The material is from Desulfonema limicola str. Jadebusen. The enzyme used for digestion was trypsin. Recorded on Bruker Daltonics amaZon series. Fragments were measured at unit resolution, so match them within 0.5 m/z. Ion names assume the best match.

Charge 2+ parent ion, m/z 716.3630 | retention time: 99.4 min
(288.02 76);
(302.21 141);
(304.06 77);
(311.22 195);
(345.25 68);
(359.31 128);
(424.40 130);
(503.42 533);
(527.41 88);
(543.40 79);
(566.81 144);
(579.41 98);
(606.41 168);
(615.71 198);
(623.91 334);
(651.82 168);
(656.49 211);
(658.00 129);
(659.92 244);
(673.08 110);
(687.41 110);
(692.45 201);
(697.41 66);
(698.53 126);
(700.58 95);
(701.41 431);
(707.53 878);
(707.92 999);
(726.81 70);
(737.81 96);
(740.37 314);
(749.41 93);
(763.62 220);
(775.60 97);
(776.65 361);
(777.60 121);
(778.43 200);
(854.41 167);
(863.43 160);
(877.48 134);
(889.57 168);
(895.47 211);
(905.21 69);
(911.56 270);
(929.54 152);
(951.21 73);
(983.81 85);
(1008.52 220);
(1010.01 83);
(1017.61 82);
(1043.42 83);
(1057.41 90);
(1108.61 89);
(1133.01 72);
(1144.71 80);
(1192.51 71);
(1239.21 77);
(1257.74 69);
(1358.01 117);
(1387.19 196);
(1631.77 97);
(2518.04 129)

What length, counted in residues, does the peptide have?
12 residues in total.

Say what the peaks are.
y4 (503.42), y6 +C[Carbamidomethyl]I (776.65), y7 +L (889.57), y8 +Q (1017.61), y9(2+) +D (566.81), b5 (543.40), b6 +L (656.49), b8 +C[Carbamidomethyl]I (929.54), b10 +NT (1144.71), b11 +I (1257.74), b8-H2O (911.56), prec-H2O(2+) (707.53), y6 iso1 (777.60)

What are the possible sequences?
{"AIDDQLC[Carbamidomethyl]INTIR": "99%"}